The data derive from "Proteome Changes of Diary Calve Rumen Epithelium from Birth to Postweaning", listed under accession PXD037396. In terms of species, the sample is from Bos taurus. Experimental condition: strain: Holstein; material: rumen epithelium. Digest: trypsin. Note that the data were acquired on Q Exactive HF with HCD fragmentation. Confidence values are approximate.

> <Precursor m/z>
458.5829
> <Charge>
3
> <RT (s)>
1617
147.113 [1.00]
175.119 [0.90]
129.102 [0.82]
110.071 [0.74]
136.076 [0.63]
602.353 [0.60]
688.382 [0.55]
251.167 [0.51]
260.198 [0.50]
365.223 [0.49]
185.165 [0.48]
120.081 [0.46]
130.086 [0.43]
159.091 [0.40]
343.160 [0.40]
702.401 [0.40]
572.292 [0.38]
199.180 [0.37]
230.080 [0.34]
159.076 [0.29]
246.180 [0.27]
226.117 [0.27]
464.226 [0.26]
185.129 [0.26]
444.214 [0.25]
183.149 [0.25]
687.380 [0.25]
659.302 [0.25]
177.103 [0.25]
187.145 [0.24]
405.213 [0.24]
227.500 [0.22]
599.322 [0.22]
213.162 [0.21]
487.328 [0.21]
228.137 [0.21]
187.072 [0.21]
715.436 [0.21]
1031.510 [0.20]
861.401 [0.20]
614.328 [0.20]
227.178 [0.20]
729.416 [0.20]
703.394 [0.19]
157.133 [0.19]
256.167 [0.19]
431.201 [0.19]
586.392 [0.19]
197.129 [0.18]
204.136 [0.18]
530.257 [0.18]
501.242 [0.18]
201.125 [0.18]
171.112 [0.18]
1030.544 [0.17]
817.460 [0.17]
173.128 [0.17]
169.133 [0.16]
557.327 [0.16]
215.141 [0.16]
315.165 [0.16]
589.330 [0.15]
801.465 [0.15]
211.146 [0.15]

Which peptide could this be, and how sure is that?
TNKGEELDNLIK, probability 0.99

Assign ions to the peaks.
147.113 = y1; 260.198 = y2; 187.145 = y3++; 487.328 = y4; 602.353 = y5; 715.436 = y6; 1030.544 = y9; 530.257 = b5; 659.302 = b6; 444.214 = b8++; 129.102 = y1-H2O; 130.086 = y1-NH3; 315.165 = internal KGE; 343.160 = internal LDN

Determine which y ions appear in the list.
y1, y2, y3, y4, y5, y6 and y9.

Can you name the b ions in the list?
b5, b6 and b8.

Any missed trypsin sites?
Yes, 1: after K3.

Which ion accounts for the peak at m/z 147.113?
m/z 147.113 is assigned as y1, that is, the last residue (K), charge 1+.